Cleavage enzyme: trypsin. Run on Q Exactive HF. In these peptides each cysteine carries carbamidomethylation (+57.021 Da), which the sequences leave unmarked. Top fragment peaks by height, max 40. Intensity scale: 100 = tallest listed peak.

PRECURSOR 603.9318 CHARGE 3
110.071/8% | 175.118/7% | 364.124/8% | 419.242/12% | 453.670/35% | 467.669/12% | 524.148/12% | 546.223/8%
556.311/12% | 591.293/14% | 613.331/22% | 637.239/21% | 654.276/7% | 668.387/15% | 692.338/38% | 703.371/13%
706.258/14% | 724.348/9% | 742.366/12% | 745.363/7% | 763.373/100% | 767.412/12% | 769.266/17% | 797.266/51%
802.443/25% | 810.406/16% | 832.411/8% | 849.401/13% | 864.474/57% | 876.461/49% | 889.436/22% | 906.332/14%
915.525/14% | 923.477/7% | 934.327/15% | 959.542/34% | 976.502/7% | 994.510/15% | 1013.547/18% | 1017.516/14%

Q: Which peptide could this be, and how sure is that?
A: (pyro)-QDHCLCHLATGDMLR
How sure: 0.99

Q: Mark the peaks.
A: 110.071 immonium H, 175.118 y(1), 364.124 b(3), 419.242 y(3), 467.669 b(7)^2+, 524.148 b(4), 591.293 y(5), 637.239 b(5), 692.338 y(6), 745.363 y(7)-18, 763.373 y(7), 797.266 b(6), 876.461 y(8), 906.332 a(7), 934.327 b(7)

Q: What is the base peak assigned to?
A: Ion y(7) is the peak at m/z 763.373: the last 7 residues (ATGDMLR), charge 1+.

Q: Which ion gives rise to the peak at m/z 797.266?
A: You are looking at b(6) at m/z 797.266, which corresponds to the first 6 residues (QDHCLC), charge 1+.